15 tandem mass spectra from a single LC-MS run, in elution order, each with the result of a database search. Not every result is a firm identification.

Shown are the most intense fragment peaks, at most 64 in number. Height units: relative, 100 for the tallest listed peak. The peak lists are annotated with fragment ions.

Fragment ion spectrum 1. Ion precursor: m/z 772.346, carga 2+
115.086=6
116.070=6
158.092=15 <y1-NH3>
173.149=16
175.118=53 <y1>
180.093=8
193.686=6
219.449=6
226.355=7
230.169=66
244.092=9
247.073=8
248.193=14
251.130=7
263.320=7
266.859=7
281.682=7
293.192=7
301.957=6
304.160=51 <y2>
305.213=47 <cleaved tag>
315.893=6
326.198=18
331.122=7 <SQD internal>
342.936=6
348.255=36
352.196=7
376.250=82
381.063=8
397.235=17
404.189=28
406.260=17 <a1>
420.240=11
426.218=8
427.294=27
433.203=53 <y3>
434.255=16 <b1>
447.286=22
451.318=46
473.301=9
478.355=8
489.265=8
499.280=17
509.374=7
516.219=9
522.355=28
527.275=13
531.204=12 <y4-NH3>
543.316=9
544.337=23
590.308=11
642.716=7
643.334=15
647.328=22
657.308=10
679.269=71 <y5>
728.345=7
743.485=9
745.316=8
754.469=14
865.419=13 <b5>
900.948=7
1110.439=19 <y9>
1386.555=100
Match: (tmtpro)-ETSQDMDEER
Probability: 0.75

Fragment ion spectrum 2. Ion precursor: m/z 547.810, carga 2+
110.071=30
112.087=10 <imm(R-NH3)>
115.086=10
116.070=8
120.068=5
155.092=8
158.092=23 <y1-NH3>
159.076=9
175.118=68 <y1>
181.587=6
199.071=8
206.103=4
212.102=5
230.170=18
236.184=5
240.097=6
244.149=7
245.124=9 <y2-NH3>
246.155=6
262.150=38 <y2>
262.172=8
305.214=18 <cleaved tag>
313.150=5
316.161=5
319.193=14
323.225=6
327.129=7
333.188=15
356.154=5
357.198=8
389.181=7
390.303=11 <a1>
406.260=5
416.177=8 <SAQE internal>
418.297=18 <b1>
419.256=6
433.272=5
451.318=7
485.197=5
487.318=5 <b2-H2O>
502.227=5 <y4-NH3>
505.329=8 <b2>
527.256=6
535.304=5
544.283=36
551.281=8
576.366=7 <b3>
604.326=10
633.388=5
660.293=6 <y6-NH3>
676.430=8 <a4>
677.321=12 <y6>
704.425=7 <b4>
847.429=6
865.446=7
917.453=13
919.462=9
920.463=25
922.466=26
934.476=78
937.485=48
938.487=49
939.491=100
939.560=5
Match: (tmtpro)-ISAQESR
Probability: 0.80

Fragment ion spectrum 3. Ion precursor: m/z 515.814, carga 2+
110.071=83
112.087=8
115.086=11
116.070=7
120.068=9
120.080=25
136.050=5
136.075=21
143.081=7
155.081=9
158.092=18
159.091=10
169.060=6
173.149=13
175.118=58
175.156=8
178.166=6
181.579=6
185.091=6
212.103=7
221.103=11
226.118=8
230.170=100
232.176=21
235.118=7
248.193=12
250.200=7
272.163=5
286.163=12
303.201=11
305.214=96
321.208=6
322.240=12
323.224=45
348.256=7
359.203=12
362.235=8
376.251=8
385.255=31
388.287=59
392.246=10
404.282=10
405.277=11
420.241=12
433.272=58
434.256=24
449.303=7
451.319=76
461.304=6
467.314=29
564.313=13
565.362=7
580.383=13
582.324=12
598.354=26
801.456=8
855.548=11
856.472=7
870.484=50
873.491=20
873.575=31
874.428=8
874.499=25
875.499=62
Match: no reliable match

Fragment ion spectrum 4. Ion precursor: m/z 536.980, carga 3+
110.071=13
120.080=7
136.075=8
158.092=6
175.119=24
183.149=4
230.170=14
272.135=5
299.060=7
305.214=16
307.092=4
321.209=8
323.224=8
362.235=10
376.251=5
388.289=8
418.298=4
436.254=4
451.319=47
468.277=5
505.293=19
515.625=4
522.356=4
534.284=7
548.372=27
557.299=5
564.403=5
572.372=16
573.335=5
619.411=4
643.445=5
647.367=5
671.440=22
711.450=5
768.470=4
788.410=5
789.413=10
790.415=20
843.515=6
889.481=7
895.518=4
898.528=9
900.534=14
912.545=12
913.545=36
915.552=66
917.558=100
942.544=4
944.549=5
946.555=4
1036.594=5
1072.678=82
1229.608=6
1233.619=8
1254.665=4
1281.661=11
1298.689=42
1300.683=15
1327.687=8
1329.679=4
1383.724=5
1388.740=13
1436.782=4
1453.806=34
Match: no confident match

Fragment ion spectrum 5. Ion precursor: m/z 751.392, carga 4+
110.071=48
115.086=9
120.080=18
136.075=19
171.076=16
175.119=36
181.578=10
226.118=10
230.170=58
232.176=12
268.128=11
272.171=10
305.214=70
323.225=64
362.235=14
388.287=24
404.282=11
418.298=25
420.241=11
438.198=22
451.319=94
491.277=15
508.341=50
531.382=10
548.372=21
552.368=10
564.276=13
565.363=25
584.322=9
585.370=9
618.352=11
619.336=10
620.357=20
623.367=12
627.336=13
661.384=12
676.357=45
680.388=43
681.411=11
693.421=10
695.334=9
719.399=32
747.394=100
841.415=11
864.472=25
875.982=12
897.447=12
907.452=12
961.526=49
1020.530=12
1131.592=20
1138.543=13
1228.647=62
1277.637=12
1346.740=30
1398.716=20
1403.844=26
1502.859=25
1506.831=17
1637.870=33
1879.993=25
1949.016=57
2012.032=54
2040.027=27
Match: no reliable match

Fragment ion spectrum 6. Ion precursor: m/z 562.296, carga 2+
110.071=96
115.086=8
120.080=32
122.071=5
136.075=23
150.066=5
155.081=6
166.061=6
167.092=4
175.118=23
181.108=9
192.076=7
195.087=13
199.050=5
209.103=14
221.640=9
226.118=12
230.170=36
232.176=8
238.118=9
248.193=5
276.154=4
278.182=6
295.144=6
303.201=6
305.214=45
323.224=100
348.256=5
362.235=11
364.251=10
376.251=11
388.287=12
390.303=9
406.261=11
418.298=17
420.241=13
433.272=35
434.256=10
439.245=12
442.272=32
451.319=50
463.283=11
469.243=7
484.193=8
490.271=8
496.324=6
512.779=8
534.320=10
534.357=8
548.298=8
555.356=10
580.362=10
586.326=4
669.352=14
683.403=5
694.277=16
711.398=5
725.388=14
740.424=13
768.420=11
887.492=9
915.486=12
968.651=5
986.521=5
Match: no reliable match

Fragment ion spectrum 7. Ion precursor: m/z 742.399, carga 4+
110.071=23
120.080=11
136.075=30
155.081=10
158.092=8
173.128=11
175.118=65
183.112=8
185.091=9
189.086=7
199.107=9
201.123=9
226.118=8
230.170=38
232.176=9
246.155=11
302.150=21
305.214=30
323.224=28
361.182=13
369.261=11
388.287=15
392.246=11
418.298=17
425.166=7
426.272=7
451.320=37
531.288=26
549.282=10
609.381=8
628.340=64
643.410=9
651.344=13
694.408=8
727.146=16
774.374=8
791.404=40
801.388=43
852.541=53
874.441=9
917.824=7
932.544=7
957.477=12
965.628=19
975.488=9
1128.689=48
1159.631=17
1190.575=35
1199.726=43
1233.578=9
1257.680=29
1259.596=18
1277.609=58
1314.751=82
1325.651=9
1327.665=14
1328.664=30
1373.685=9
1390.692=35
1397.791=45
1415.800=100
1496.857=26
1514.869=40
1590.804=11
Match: no peptide assigned

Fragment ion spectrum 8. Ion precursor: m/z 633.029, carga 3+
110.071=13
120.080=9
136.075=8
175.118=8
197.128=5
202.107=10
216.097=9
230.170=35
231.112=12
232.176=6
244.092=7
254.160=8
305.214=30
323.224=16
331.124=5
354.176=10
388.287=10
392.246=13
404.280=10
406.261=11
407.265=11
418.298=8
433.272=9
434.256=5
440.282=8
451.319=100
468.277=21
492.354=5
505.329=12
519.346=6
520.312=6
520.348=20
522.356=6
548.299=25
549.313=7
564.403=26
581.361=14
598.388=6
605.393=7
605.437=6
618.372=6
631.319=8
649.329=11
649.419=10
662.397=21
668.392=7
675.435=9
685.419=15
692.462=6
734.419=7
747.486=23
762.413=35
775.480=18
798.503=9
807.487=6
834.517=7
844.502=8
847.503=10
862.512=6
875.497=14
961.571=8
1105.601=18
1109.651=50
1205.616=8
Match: not identified

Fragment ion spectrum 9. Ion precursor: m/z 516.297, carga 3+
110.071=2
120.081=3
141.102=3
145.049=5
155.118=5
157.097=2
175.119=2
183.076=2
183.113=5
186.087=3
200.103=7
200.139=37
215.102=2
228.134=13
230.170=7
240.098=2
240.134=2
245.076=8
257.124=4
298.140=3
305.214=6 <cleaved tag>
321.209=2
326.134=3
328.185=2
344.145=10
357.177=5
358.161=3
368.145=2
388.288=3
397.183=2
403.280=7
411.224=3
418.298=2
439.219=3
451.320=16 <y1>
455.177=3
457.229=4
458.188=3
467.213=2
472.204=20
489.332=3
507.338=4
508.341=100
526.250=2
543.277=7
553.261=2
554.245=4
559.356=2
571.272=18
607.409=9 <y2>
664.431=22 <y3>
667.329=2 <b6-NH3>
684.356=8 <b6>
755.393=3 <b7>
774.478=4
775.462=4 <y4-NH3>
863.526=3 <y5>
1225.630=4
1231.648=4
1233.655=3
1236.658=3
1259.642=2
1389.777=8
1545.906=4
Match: (ac)-AGTQQRAQGRK(tmtpro)
Probability: 0.30

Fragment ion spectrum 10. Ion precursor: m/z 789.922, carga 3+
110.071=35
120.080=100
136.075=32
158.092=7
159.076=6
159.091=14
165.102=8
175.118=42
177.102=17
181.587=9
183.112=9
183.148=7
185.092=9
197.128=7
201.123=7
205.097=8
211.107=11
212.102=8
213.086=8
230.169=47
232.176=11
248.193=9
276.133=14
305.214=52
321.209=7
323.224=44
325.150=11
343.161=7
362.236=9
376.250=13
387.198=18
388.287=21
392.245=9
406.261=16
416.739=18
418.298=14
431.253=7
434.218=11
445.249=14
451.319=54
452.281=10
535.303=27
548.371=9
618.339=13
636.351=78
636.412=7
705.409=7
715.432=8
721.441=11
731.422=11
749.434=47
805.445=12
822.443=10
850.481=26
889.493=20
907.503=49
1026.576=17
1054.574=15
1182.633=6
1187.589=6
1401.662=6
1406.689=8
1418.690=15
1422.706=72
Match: unassigned

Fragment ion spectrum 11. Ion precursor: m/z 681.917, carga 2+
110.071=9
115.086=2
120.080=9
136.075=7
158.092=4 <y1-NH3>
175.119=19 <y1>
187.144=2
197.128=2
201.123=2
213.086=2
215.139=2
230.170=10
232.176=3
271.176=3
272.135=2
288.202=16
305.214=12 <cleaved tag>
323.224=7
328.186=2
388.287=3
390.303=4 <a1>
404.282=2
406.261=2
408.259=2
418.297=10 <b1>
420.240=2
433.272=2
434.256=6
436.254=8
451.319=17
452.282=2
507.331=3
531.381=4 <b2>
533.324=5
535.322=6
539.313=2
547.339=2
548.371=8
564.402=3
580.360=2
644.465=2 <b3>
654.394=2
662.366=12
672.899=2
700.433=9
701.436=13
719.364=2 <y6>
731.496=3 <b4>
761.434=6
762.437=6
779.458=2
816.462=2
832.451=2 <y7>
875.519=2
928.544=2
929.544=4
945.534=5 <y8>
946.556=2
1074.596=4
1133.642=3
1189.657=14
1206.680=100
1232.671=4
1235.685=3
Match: (tmtpro)-LLLSEQLSR
Probability: 0.70
Probably co-isolated: (tmtpro)-ELDVLAELR (2+, m/z 681.40): 288.202 = y2, 547.339 = b2, 662.366 = b3, 700.433 = y6, 761.434 = b4, 928.544 = y8, 1074.596 = b7

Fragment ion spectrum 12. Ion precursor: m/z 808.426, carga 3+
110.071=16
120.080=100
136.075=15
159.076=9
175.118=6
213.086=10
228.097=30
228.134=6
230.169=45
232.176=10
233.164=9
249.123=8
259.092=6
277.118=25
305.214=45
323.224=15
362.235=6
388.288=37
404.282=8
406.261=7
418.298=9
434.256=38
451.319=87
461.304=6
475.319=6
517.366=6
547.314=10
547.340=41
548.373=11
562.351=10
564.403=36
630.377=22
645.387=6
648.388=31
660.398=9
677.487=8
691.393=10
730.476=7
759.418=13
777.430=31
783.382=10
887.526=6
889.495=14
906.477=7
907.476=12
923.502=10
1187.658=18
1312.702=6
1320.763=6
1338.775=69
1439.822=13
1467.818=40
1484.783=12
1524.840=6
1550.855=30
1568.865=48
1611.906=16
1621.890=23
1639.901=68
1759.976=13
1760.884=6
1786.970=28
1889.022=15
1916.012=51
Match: no reliable match

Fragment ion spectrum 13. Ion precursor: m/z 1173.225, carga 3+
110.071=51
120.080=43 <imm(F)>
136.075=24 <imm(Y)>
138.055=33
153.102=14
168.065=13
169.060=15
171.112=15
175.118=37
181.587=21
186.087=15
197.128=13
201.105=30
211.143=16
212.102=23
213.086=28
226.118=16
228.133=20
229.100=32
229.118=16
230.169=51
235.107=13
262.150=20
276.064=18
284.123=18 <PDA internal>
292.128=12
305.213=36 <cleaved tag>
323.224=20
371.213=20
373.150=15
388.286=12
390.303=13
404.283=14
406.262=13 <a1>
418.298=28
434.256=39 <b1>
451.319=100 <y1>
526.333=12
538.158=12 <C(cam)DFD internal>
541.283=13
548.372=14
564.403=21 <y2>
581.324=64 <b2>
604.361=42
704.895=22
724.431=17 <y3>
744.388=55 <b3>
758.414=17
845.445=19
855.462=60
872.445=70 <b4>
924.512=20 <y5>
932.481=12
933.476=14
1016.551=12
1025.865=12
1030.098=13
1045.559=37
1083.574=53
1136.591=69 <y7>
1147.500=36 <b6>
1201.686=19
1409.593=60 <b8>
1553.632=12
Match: (tmtpro)-EFYQC(cam)DFDIAGQFDPMIPDAEC(cam)LK(tmtpro)
Probability: 0.90
PTMs: a TMTpro tag on the N-terminus, carbamidomethylation on C5, carbamidomethylation on C22 and a TMTpro tag on K24
Calculated mass: 3516.6537 Da
Share of listed intensity explained: 40%
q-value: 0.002

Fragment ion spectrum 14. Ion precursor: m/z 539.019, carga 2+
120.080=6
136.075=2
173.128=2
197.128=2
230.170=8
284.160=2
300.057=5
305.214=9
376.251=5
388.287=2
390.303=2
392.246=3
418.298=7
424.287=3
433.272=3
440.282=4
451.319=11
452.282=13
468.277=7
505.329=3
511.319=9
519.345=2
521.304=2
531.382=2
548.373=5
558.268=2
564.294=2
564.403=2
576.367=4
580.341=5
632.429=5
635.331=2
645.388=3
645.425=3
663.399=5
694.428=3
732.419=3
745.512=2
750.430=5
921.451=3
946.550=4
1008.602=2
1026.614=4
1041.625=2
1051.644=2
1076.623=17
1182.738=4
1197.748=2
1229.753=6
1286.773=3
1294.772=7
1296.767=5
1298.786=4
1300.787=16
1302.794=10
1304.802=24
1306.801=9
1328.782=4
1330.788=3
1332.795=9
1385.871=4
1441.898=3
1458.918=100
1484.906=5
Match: not identified

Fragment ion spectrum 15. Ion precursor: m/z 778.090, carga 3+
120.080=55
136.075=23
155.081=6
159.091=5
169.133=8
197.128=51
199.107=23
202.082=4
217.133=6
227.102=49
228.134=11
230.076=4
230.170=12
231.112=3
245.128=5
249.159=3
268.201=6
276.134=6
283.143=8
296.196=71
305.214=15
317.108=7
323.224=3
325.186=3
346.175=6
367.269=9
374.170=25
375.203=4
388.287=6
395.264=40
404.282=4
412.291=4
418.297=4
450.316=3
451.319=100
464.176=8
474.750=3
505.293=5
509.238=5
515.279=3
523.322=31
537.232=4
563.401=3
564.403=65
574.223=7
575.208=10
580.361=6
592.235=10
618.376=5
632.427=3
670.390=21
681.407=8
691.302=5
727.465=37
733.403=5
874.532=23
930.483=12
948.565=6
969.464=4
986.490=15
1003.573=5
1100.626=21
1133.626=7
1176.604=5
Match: none found

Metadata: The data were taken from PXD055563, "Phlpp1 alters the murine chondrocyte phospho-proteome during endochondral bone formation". The sample under study is from Mus musculus. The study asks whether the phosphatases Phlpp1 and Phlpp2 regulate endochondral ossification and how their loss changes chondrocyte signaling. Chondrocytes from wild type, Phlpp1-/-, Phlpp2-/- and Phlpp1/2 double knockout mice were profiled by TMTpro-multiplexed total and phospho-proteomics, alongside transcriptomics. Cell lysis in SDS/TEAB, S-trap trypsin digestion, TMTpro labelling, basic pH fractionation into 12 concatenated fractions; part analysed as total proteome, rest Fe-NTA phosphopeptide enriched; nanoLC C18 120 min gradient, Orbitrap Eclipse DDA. Recorded for this sample: material: chondrocytes; extract: total protein (unenriched); fraction: 10. Cleaved with trypsin.